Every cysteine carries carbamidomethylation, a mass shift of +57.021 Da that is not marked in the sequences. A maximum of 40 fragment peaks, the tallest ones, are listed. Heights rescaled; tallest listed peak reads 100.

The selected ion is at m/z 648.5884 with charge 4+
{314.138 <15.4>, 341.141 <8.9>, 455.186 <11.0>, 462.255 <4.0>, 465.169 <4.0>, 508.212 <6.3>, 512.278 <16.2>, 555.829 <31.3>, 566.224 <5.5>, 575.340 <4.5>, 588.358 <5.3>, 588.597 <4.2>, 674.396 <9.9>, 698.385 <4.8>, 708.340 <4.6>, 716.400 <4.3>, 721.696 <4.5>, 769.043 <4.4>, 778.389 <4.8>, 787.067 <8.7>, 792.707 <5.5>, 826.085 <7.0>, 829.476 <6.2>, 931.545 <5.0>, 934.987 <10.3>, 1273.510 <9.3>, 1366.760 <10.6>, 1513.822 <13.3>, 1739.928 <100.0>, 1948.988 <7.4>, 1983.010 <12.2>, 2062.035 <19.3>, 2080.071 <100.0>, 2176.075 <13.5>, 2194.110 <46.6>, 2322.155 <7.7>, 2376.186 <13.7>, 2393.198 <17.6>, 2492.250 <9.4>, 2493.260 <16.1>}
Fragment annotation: 462.255 [y4] | 575.340 [y5 +L] | 674.396 [y6 +V] | 931.545 [y8 +KE] | 1366.760 [y12] | 1513.822 [y13 +F] | 1739.928 [y15 +PE] | 934.987 [y16++ +E] | 1983.010 [y17 +N] | 2080.071 [y18 +P] | 2194.110 [y19 +N] | 2322.155 [y20 +Q] | 2393.198 [y21 +A] | 2492.250 [y22 +V] | 512.278 [b5] | 2062.035 [y18-H2O] | 2176.075 [y19-H2O] | 2376.186 [y21-NH3] | 341.141 [internal PNE] | 455.186 [internal NPNE] | 2493.260 [y22 isotope]
Possible identities: {"VVAQNPNEPEFHQAVKEVLDSLK": 0.99}
PTMs: none; Chemical formula: C115H183N31O37; Calculated mass: 2590.3391 Da; Mass error: -5.6 ppm; Matched intensity: 76%; Cleavages seen: 14 of 22; Measured neutral mass: 2590.324 Da

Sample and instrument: Proteins were cut into peptides with trypsin.